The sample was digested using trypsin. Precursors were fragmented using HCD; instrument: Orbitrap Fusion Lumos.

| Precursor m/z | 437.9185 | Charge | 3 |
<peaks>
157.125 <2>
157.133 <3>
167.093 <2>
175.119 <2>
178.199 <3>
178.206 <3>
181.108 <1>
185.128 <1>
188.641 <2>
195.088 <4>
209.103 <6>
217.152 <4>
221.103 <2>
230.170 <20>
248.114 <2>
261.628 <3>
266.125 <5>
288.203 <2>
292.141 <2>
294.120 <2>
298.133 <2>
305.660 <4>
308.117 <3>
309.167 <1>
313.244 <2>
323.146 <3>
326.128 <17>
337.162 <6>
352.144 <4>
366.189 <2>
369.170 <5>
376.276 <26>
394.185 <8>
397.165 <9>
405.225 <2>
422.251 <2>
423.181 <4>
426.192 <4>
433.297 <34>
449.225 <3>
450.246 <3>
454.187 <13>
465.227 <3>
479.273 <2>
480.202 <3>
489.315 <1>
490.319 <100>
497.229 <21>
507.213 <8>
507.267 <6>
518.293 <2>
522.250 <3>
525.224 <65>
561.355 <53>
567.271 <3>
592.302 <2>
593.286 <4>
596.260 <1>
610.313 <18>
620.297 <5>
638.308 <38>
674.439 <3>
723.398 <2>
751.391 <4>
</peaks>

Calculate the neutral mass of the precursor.
1310.734 Da, found by subtracting 1.00728 from the m/z and multiplying the difference by 3.

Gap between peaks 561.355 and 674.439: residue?
Difference 113.084, in line with leucine or isoleucine (L/I) (residue mass 113.084).

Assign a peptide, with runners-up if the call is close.
1. MGHAGAIIAGGK[TMT6plex] [confident, 99%]

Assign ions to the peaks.
376.276 y1, 188.641 y1++, 433.297 y2, 217.152 y2++, 490.319 y3, 561.355 y4, 674.439 y5, 326.128 b3, 397.165 b4, 454.187 b5, 525.224 b6, 638.308 b7, 751.391 b8, 308.117 b3-H2O, 507.213 b6-H2O, 620.297 b7-H2O, 298.133 a3, 369.170 a4, 426.192 a5, 497.229 a6, 610.313 a7, 723.398 a8, 157.133 int(AI-CO), 167.093 int(GH-CO), 181.108 int(HA-CO), 185.128 int(AI), 195.088 int(GH), 209.103 int(HA), 266.125 int(GHA), 323.146 int(GHAG), 337.162 int(HAGA), 230.170 tag ion